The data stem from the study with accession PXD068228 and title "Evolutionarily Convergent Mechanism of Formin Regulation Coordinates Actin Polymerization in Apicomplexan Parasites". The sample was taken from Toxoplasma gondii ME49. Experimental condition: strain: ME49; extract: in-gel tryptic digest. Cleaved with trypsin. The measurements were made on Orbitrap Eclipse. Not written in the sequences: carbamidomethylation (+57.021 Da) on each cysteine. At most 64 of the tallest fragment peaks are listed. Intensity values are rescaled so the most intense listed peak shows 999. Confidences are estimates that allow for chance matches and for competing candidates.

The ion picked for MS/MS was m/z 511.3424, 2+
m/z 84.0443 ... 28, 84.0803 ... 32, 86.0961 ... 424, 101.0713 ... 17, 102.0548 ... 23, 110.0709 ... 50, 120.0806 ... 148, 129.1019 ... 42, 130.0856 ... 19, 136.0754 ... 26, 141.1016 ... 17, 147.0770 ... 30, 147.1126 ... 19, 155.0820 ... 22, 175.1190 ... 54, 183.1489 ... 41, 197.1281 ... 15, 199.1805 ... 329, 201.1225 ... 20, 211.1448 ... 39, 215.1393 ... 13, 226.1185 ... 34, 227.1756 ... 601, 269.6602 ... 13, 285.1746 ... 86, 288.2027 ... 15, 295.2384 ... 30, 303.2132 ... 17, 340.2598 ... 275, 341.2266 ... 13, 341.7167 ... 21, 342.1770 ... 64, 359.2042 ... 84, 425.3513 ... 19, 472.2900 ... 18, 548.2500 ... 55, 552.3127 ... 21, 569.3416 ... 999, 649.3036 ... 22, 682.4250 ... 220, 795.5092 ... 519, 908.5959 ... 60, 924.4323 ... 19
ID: ILLLPLPSR
Confidence: high, 99%
Lower-ranked matches: none
Molecular formula: C49H88N12O11 | Explained intensity: 84% | Cleavages seen: 7 of 8 | Species: Toxoplasma gondii | Neutral mass: 1020.670 Da
Peak identities:
m/z 84.0443 ... 28 ?, 84.0803 ... 32 ?, 86.0961 ... 424 immonium L/I, 101.0713 ... 17 ?, 102.0548 ... 23 ?, 110.0709 ... 50 ?, 120.0806 ... 148 ?, 129.1019 ... 42 ?, 130.0856 ... 19 ?, 136.0754 ... 26 ?, 141.1016 ... 17 ?, 147.0770 ... 30 ?, 147.1126 ... 19 ?, 155.0820 ... 22 ?, 175.1190 ... 54 y1, 183.1489 ... 41 internal LP-CO, 197.1281 ... 15 ?, 199.1805 ... 329 a2, 201.1225 ... 20 ?, 211.1448 ... 39 internal LP, 215.1393 ... 13 ?, 226.1185 ... 34 ?, 227.1756 ... 601 b2, 269.6602 ... 13 ?, 285.1746 ... 86 y5++, 288.2027 ... 15 ?, 295.2384 ... 30 ?, 303.2132 ... 17 ?, 340.2598 ... 275 b3, 341.2266 ... 13 ?, 341.7167 ... 21 y6++, 342.1770 ... 64 y3-NH3, 359.2042 ... 84 y3, 425.3513 ... 19 ?, 472.2900 ... 18 y4, 548.2500 ... 55 ?, 552.3127 ... 21 y5-NH3, 569.3416 ... 999 y5, 649.3036 ... 22 ?, 682.4250 ... 220 y6, 795.5092 ... 519 y7, 908.5959 ... 60 y8, 924.4323 ... 19 ?